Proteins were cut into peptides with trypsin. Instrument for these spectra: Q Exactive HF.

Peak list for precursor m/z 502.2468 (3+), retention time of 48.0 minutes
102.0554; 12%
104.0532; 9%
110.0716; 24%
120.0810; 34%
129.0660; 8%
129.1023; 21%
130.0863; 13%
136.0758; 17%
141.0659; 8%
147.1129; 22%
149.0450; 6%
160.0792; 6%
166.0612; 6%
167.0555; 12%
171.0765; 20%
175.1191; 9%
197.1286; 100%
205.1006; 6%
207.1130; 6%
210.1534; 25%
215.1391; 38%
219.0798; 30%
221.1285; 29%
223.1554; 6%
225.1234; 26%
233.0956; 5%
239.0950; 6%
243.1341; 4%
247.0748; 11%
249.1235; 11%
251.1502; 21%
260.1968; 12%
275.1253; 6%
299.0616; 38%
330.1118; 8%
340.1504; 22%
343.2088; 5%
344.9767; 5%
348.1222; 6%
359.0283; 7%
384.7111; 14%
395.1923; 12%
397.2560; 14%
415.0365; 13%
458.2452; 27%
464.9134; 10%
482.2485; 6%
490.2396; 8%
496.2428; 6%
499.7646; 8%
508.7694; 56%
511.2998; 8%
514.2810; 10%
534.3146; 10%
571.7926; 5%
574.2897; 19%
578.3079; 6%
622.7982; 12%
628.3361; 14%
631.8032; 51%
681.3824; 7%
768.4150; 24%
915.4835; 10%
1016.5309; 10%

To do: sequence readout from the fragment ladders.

Charge 3+ and m/z 502.2468 put the neutral mass of the precursor at 1503.719 Da.

y series, read from the C-terminus, starting from water plus a proton (19.018):
y1 147.1129: +128.0951 = K
y2 260.1968: +113.0839 = L/I
y3 397.2560: +137.0592 = H
y4 534.3146: +137.0586 = H
y5 681.3824: +147.0678 = F
y6 768.4150: +87.0326 = S
y7 915.4835: +147.0685 = F
y8 1016.5309: +101.0474 = T
The last y ion falls 488.19 short of MH+, which corresponds to an open gap

Partial sequence: (488.19 Da)TFSFHHLK. Leu and Ile weigh the same, so both are written L.

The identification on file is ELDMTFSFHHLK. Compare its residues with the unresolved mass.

The gap of 488.19 is ELDM, calculated 488.194.
Whole peptide: calculated 1503.718 Da, measured 1503.719.

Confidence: firm, 99%
Assigned peaks: 147.1129 [y(1)], 260.1968 [y(2)], 397.2560 [y(3)], 534.3146 [y(4)], 681.3824 [y(5)], 768.4150 [y(6)], 384.7111 [y(6)^2], 915.4835 [y(7)], 458.2452 [y(7)^2], 1016.5309 [y(8)], 508.7694 [y(8)^2], 574.2897 [y(9)^2], 631.8032 [y(10)^2], 243.1341 [b(2)], 129.1023 [y(1)-H2O], 130.0863 [y(1)-NH3], 499.7646 [y(8)-H2O^2], 622.7982 [y(10)-H2O^2], 225.1234 [b(2)-H2O], 340.1504 [b(3)-H2O], 102.0554 [a(1)], 215.1391 [a(2)], 496.2428 [prec-H2O^3], 205.1006 [int(MT-CO)], 219.0798 [int(DM-CO)], 221.1285 [int(TF-CO)], 223.1554 [int(HL-CO)], 233.0956 [int(MT)], 247.0748 [int(DM)], 249.1235 [int(TF)], 251.1502 [int(HL)], 275.1253 [int(HH)], 330.1118 [int(DMT-H2O)], 348.1222 [int(DMT)], 104.0532 [imm(M)], 110.0716 [imm(H)], 120.0810 [imm(F)]